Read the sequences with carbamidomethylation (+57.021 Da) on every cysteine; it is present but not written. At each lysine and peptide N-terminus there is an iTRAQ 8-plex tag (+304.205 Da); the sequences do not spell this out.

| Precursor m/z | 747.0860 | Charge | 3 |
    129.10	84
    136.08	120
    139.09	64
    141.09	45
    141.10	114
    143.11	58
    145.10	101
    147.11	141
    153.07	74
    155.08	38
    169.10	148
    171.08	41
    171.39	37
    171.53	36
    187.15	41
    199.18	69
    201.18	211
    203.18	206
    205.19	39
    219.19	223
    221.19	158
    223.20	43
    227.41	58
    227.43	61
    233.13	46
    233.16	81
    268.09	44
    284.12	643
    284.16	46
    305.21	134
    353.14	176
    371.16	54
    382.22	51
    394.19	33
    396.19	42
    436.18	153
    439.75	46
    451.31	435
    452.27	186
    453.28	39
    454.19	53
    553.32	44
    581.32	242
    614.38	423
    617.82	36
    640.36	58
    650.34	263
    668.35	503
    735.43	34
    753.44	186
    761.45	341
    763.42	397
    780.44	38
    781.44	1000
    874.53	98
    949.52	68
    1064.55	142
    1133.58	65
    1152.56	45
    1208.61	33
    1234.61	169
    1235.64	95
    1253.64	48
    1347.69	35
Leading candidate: FESLPADSTLIFYK, confident, 99%
Modified residues: only the fixed ones
Theoretical neutral mass: 2238.2397 Da
Mass error: -1.6 ppm
Explained intensity: 61%
Precursor neutral mass: 2238.236 Da
Labelled peaks: immonium Y (136.08), internal-PA-CO (141.10), internal-PA (169.10), internal-PAD (284.12), y1 (451.31), b2 (581.32), y2 (614.38), a3 (640.36), b3-H2O (650.34), b3 (668.35), a4 (753.44), y3 (761.45), b4-H2O (763.42), b4 (781.44), y4 (874.53), b6 (949.52), b7 (1064.55), b8-H2O (1133.58), b9-H2O (1234.61)

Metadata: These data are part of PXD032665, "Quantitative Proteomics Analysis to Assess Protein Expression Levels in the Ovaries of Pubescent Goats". Species sampled: Capra hircus. Sample conditions: strain: Anhui white goat; material: ovary; itraq mix: prepubertal and pubertal ovaries. enzyme=trypsin. Data were collected on Q Exactive HF.